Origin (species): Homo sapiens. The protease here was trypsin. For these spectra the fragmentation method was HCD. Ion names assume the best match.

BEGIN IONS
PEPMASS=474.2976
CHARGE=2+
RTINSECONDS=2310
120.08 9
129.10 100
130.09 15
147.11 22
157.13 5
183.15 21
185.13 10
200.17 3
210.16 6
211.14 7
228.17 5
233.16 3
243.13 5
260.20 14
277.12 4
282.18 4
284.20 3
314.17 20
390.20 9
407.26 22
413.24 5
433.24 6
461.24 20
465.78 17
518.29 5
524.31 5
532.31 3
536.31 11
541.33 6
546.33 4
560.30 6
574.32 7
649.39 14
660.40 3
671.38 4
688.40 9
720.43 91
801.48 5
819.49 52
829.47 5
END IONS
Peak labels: 120.08 = imm F, 129.10 = y1-H2O, 130.09 = y1-NH3, 147.11 = y1, 157.13 = int(AL-CO), 185.13 = int(AL), 200.17 = a2, 210.16 = b2-H2O, 211.14 = b2-NH3, 228.17 = b2, 243.13 = int(LE), 260.20 = y2, 277.12 = int(EF), 282.18 = b3-NH3, 284.20 = int(VAL), 314.17 = int(ALE), 390.20 = int(LEF), 407.26 = y3, 413.24 = int(VALE), 461.24 = int(ALEF), 465.78 = precursor-NH3²⁺, 518.29 = y4-H2O, 524.31 = b5-NH3, 536.31 = y4, 541.33 = b5, 649.39 = y5, 660.40 = a6, 671.38 = b6-NH3, 688.40 = b6, 720.43 = y6, 801.48 = b7, 819.49 = y7
Top candidate: KVALEFLK (0.99)
Modifications: none
Elemental formula: C46H78N10O11
Calculated monoisotopic mass: 946.5852 Da
Share of listed intensity explained: 91%
Observed mass: 946.581 Da
Order not fixed by the main ion series: none